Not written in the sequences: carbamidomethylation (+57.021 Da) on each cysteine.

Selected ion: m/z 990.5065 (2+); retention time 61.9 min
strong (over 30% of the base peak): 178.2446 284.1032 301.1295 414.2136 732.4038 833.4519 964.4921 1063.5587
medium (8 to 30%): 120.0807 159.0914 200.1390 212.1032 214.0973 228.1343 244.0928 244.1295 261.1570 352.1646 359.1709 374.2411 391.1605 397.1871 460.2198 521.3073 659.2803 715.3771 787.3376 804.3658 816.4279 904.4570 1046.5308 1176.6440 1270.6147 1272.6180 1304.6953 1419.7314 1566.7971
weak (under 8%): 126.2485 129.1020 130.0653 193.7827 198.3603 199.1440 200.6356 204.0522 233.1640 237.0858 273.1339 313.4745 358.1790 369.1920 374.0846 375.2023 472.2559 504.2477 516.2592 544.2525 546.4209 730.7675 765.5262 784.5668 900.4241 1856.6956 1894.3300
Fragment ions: 261.1570 [y2] | 374.2411 [y3] | 521.3073 [y4] | 732.4038 [y6] | 833.4519 [y7] | 964.4921 [y8] | 1063.5587 [y9] | 1176.6440 [y10] | 1304.6953 [y11] | 1419.7314 [y12] | 1566.7971 [y13] | 301.1295 [b2] | 414.2136 [b3] | 804.3658 [b6] | 129.1020 [y1-H2O] | 244.1295 [y2-NH3] | 715.3771 [y6-NH3] | 816.4279 [y7-NH3] | 1046.5308 [y9-NH3] | 284.1032 [b2-NH3] | 397.1871 [b3-NH3] | 544.2525 [b4-NH3] | 659.2803 [b5-NH3] | 787.3376 [b6-NH3] | 900.4241 [b7-NH3] | 273.1339 [a2] | 200.1390 [int(NL-CO)] | 212.1032 [int(PN)] | 228.1343 [int(NL)] | 244.0928 [int(DQ)] | 359.1709 [int(PNF)] | 375.2023 [int(NLF)] | 391.1605 [int(FDQ)] | 460.2198 [int(TPNF)] | 472.2559 [int(QIVM)] | 504.2477 [int(LFDQ)] | 120.0807 [immonium F] | 159.0914 [immonium W]
Candidates:
- WNLFDQIVMTPNFLNK [99%]
Formula: C93H138N22O24S
Calculated monoisotopic mass: 1978.9975 Da
Precursor mass error: +0.5 ppm
Precursor neutral mass: 1978.998 Da

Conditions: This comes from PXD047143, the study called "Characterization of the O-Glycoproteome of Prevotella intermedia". Taxon: Prevotella intermedia ATCC 25611 = DSM 20706. Sample details: strain: ATCC 25611. Protein digestion was performed with trypsin. Instrument: Orbitrap Fusion Lumos.